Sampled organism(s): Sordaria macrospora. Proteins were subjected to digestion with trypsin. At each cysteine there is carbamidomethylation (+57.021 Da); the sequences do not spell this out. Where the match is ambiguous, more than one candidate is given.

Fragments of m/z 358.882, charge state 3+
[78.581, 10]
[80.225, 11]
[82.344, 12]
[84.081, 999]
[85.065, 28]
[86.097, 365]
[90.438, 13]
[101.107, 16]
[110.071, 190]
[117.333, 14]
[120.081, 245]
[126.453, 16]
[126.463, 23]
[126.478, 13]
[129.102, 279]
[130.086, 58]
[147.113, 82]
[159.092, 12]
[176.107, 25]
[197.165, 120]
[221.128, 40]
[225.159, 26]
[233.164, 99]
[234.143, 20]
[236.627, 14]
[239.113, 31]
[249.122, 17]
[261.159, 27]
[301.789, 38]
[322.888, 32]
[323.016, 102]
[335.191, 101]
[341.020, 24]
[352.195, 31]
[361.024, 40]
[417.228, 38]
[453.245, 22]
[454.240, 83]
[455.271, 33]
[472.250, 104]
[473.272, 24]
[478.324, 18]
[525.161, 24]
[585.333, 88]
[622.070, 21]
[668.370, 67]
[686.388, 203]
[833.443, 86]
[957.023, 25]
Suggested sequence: KIFTLHTSK, 0.99
From protein: 26S proteasome regulatory subunit 4 homolog (SMACR_03926, A0A8S8ZW13)
Location: 382-390
Protein's organism: Sordaria macrospora
Residues the ladder does not order: K1-I2
Matched peaks: 147.113 y1 +K; 234.143 y2 +S; 335.191 y3 +T; 472.250 y4 +H; 236.627 y4 2+; 585.333 y5 +L; 686.388 y6 +T; 833.443 y7 +F; 417.228 y7 2+; 129.102 y1-H2O; 130.086 y1-NH3; 159.092 y3-H2O 2+; 454.240 y4-H2O; 668.370 y6-H2O; 225.159 b2-NH3; 473.272 b4-NH3; 101.107 a1; 221.128 int(FT-CO); 233.164 int(IF-CO); 239.113 int(HT); 249.122 int(FT); 261.159 int(IF); 352.195 int(TLH); 453.245 int(TLHT); 84.081 imm. K-NH3; 86.097 imm. L/I; 110.071 imm. H; 120.081 imm. F